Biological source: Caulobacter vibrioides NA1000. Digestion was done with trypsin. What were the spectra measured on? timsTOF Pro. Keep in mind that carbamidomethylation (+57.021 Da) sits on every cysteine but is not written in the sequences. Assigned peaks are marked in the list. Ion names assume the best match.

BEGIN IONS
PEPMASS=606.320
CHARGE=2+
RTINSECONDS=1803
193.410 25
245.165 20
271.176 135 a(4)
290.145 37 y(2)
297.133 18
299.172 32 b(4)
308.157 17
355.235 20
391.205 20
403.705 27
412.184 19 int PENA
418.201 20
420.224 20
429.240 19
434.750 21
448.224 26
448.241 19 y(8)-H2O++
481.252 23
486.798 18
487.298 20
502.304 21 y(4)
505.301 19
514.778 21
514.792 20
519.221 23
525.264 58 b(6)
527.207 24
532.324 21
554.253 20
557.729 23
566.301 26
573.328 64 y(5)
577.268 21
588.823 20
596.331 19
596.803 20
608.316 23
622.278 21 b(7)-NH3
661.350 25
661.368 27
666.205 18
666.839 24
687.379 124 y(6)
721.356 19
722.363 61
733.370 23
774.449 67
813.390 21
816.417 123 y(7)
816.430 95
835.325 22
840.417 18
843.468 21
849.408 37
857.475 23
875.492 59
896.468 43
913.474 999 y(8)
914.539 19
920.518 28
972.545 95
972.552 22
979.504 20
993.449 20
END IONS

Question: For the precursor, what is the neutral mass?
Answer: The calculation (m/z − 1.00728) × 2 returns 1210.625 Da.

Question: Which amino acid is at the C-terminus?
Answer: The residue is arginine (R).

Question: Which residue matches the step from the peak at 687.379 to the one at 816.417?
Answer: Between the peaks lies a gap of 129.038, matching glutamate (E), for which the residue mass is 129.043.

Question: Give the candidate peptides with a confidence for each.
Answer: GAGLPENALVDR
ID confidence: confident, 99%

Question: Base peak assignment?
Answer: m/z 913.474, ion y(8), the last 8 residues (PENALVDR), charge 1+.

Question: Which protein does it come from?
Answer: Vanillate demethylase oxygenase subunit A vanA (vanA, A0A0H3CAL1), residues 215 to 226.

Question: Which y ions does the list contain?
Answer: y2, y4, y5, y6, y7 and y8.